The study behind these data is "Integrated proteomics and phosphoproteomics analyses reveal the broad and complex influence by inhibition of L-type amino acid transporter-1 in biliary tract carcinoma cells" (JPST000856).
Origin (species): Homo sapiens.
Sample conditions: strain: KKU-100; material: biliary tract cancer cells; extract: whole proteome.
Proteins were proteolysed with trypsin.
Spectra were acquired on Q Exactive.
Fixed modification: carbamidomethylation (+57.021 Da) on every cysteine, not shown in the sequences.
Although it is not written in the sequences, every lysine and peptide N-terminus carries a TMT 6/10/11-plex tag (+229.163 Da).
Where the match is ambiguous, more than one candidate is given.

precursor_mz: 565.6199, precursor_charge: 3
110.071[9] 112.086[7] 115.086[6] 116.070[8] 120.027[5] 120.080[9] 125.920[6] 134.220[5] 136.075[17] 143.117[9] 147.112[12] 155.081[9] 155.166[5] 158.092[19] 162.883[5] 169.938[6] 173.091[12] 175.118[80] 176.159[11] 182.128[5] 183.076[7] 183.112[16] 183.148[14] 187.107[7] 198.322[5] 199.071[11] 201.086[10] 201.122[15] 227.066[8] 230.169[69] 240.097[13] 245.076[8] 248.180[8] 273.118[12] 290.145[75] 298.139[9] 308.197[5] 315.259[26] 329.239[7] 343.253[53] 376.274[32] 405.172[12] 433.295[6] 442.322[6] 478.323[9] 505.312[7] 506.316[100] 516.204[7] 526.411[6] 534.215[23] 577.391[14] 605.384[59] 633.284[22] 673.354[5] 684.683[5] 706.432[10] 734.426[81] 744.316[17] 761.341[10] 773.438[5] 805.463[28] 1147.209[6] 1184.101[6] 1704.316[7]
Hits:
- IYVEAEQVEDDR - confident, 99%
Error: +1.0 ppm
Bonds covered: 11 of 11
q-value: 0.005
Source protein: Puromycin-sensitive aminopeptidase (NPEPPS, P55786)
Neutral mass: 1693.838 Da
Cleavage: one end was not made by the enzyme
Stretches of unproven order: none
Ion assignments:
506.316 b2
734.426 b4
175.118 y1
290.145 y2
230.169 whole tag
605.384 b3
343.253 b1
805.463 b5
315.259 a1
534.215 y4
633.284 y5
158.092 y1-NH3
136.075 imm Y
744.316 y6-NH3
577.391 a3
405.172 y3
173.091 int(EA-CO)
273.118 y2-NH3
201.086 int(EA)
706.432 a4
761.341 y6
478.323 a2
245.076 int(ED)
227.066 int(ED-H2O)
516.204 y4-H2O
183.076 int(EA-H2O)
112.086 imm R-NH3